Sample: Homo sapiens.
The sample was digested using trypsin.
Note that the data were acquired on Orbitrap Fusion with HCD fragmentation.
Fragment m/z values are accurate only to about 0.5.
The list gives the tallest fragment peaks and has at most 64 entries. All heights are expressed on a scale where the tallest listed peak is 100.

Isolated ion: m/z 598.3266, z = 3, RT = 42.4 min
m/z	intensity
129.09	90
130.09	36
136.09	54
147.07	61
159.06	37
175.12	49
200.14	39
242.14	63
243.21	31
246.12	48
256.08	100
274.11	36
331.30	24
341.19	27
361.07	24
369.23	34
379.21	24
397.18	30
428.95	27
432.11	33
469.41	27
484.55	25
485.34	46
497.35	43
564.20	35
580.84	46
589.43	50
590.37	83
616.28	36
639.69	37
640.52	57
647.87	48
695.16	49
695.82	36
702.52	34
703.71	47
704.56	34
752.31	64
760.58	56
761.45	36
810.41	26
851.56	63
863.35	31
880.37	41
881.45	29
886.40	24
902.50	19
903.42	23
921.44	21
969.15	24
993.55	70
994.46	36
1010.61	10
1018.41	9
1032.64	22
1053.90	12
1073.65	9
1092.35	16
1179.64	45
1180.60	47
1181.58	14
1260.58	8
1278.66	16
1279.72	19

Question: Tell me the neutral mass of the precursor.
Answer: Multiplying (m/z − 1.00728) by 3 gives a neutral mass of 1791.958 Da.

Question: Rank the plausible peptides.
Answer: SSVLQVSVLQSTKDSSK
How sure: 0.99
Other possibilities: nothing close

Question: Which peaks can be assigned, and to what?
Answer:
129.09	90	y1-H2O
130.09	36	?
136.09	54	?
147.07	61	y1
159.06	37	?
175.12	49	b2
200.14	39	?
242.14	63	?
243.21	31	?
246.12	48	a3
256.08	100	b3-H2O
274.11	36	b3
331.30	24	?
341.19	27	?
361.07	24	?
369.23	34	b4-H2O
379.21	24	?
397.18	30	?
428.95	27	?
432.11	33	?
469.41	27	?
484.55	25	?
485.34	46	?
497.35	43	y9^2
564.20	35	y5
580.84	46	?
589.43	50	?
590.37	83	y11^2
616.28	36	?
639.69	37	y12^2
640.52	57	?
647.87	48	?
695.16	49	?
695.82	36	?
702.52	34	?
703.71	47	y13^2
704.56	34	?
752.31	64	y7
760.58	56	y14^2
761.45	36	?
810.41	26	y15^2
851.56	63	?
863.35	31	?
880.37	41	y8
881.45	29	y8 iso1
886.40	24	?
902.50	19	?
903.42	23	?
921.44	21	?
969.15	24	?
993.55	70	y9
994.46	36	y9 iso1
1010.61	10	?
1018.41	9	?
1032.64	22	?
1053.90	12	?
1073.65	9	?
1092.35	16	?
1179.64	45	y11
1180.60	47	?
1181.58	14	?
1260.58	8	y12-H2O
1278.66	16	y12
1279.72	19	?

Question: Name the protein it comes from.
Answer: 2',5'-phosphodiesterase 12 (PDE12, Q6L8Q7), residues 432 to 448.

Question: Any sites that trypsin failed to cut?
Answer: The peptide has 1, after K13.

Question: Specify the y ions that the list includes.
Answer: y1, y5, y7, y8, y9, y11, y12, y13, y14 and y15.